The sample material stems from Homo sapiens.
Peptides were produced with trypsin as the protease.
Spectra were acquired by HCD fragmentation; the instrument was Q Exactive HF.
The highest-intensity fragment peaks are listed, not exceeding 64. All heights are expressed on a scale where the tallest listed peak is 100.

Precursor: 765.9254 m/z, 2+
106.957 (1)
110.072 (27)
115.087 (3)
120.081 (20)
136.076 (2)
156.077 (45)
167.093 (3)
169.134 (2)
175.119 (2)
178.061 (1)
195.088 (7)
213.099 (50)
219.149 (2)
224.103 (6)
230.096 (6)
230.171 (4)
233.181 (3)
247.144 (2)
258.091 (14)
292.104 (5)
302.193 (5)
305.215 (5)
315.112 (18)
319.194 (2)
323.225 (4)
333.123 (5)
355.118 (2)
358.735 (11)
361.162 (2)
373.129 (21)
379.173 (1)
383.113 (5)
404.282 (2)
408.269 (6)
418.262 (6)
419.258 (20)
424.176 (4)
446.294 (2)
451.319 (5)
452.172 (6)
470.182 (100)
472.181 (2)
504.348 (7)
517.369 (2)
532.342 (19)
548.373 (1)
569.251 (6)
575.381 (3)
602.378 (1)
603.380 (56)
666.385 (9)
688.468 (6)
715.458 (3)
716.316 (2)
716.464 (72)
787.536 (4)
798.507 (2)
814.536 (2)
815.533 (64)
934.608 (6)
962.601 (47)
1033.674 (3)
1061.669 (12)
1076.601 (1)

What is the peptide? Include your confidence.
[+304.2071]-NIAIVFVPC[+57.0215]GH (0.99)

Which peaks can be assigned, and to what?
imm H = 110.072; imm F = 120.081; y1 = 156.077; y2-H2O = 195.088; y2 = 213.099; internal VF-CO = 219.149; internal PC[+57.0215]-CO = 230.096; internal VF = 247.144; internal PC[+57.0215] = 258.091; whole tag = 305.215; internal PC[+57.0215]G = 315.112; y3-H2O = 355.118; y3 = 373.129; b1 = 419.258; y4-H2O = 452.172; y4 = 470.182; a2 = 504.348; b2 = 532.342; y5 = 569.251; a3 = 575.381; b3 = 603.380; a4 = 688.468; y6 = 716.316; b4 = 716.464; a5 = 787.536; b5-NH3 = 798.507; b5 = 815.533; a6 = 934.608; b6 = 962.601; a7 = 1033.674; b7 = 1061.669

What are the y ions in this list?
y1, y2, y3, y4, y5 and y6.

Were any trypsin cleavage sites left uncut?
No, none.

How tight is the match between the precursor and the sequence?
The m/z should be 765.9247 in theory, so the error is +0.9 ppm.